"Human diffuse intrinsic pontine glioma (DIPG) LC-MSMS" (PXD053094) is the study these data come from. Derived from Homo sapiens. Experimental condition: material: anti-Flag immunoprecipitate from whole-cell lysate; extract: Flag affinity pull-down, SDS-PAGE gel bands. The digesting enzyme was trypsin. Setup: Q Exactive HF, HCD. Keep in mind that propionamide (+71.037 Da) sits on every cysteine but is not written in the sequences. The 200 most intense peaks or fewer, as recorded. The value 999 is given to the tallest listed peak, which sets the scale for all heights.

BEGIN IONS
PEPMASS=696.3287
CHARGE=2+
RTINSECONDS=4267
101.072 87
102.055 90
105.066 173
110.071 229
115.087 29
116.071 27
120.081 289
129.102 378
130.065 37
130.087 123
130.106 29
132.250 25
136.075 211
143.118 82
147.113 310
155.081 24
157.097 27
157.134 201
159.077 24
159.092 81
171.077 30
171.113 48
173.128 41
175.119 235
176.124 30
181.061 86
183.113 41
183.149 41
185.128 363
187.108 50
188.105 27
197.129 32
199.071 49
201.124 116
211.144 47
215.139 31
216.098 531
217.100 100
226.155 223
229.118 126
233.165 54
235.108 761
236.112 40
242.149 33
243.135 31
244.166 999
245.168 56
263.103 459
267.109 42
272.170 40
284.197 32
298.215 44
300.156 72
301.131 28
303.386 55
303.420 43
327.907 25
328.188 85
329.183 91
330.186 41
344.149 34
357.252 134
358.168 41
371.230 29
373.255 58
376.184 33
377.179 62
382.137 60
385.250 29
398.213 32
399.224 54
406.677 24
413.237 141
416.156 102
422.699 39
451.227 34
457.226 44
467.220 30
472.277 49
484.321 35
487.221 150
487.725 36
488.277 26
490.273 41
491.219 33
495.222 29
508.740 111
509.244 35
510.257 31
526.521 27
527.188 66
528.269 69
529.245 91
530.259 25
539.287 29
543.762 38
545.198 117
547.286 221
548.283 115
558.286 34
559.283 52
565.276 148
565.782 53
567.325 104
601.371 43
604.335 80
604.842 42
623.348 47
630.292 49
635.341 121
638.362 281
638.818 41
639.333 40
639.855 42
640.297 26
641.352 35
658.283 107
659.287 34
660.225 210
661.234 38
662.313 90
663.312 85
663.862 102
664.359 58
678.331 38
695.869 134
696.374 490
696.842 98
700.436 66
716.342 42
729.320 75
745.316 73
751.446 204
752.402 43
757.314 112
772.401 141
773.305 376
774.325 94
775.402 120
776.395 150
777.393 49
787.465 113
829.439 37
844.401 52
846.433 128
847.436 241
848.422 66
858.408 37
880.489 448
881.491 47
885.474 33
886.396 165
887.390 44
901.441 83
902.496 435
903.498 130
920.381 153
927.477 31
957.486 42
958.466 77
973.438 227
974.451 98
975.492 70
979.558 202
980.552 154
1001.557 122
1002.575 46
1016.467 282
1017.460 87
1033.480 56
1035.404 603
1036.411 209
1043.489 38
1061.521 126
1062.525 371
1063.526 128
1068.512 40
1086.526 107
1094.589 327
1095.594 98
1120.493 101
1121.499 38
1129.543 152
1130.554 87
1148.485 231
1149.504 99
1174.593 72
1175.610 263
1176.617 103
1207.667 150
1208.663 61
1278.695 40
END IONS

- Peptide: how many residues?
  Its length is 11 residues.

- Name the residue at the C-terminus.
  Lysine, symbol K.

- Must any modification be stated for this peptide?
  Negative.

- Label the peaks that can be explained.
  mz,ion
147.113,y1 +K
244.166,y2 +P
357.252,y3 +I
472.277,y4 +D
635.341,y5 +Y
772.401,y6 +H
901.441,y7 +E
451.227,y7^2+
1016.467,y8 +D
508.740,y8^2+
1129.543,y9 +L
565.276,y9^2+
638.818,y10^2+ +F
263.103,b2 +DF
376.184,b3 +L
491.219,b4 +D
757.314,b6 +EH
920.381,b7 +Y
1035.404,b8 +D
1148.485,b9 +I
129.102,y1-H2O
130.087,y1-NH3
226.155,y2-H2O
235.108,a2
729.320,a6
1120.493,a9
382.137,DEH internal
416.156,HYD internal
495.222,LDEH internal
545.198,DEHY internal
102.055,immonium E
110.071,immonium H
120.081,immonium F
136.075,immonium Y
130.106,y1-H2O 13C
236.112,a2 13C
245.168,y2 13C
509.244,y8^2+ 13C
565.782,y9^2+ 13C
1036.411,b8 13C
1121.499,a9 13C
1130.554,y9 13C

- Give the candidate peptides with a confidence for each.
  DFLDEHYDIPK - 99%

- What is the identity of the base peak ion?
  For m/z 244.166, the assignment is y2: the last 2 residues (PK), charge 1+.

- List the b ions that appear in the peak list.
  b2, b3, b4, b6, b7, b8 and b9.

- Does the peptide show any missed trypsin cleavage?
  Missed sites: 0.